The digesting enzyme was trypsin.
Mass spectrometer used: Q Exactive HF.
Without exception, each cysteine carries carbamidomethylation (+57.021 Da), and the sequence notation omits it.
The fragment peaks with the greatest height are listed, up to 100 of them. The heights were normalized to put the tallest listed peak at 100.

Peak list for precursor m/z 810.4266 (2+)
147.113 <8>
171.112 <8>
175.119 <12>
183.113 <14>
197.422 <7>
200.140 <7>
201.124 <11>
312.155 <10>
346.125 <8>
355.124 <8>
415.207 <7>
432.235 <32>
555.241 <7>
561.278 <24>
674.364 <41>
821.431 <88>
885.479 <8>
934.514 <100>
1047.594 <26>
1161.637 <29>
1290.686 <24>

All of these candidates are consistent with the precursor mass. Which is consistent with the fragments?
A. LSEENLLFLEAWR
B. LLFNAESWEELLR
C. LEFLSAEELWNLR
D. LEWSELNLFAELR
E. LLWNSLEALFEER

A fits best. b and y ions matched: 10 for A, 1 for B, 1 for C, 1 for D and 1 for E.

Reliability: high, 99%
Marked peaks:
y1: 175.119
b2-H2O: 183.113
b2: 201.124
b3-H2O: 312.155
int(SEE): 346.125
y3-NH3: 415.207
y3: 432.235
b5-H2O: 555.241
y4: 561.278
y5: 674.364
y6: 821.431
y7: 934.514
y8: 1047.594
y9: 1161.637
y10: 1290.686